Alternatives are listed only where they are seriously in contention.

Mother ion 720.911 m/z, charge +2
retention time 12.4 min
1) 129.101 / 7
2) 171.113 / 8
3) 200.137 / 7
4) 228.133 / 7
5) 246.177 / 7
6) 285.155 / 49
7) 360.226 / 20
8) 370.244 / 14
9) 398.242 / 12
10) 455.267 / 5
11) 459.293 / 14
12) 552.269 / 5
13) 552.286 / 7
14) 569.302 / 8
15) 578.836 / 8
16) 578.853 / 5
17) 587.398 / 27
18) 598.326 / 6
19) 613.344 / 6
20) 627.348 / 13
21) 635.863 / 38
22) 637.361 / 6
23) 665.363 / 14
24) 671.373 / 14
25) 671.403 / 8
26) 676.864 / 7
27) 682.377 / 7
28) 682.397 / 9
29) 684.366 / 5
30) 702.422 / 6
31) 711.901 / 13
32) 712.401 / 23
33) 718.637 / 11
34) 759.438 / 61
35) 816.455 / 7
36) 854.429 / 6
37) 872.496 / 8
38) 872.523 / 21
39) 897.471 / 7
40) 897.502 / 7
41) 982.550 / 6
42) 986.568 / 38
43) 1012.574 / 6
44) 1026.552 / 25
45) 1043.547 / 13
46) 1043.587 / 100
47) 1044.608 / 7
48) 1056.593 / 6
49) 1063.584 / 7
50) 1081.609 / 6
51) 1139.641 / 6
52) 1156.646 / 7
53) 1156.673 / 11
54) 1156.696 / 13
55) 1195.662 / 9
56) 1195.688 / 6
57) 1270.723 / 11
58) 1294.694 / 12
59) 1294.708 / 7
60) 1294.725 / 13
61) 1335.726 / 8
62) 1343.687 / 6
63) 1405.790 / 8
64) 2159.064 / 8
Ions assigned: y2 +VK 246.177, y3 +N 360.226, y4 +V 459.293, y5 +K 587.398, y6 +D 702.422, y7 +G 759.438, y8 +L 872.523, y9 +N 986.568, y10 +G 1043.587, y11 +L 1156.673, y11++ 578.836, y12 +N 1270.723, y12++ 635.863, y13++ +A 671.373, b2 +VA 171.113, b3 +N 285.155, b4 +L 398.242, b5 +G 455.267, b6 +N 569.302, b7 +L 682.397, b9 +GD 854.429, b10 +K 982.550, b11 +V 1081.609, b12 +N 1195.662, b12++ 598.326, b13 +V 1294.708, y1-H2O 129.101, y10-NH3 1026.552, y11-NH3 1139.641, y12-NH3++ 627.348, b6-NH3 552.286, b7-NH3 665.363, b11-H2O 1063.584, a4 370.244, prec-H2O++ 711.901, prec-NH3++ 712.401
Sequence: VANLGNLGDKVNVK
Estimated probability: 0.99
Modified residues: none; Molecular formula: C62H109N19O20; Theoretical neutral mass: 1439.8096 Da; Cleavages seen: 13 of 13; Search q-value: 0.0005; Precursor neutral mass: 1439.807 Da

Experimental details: Cleavage enzyme: trypsin. Spectrometer: Q Exactive HF.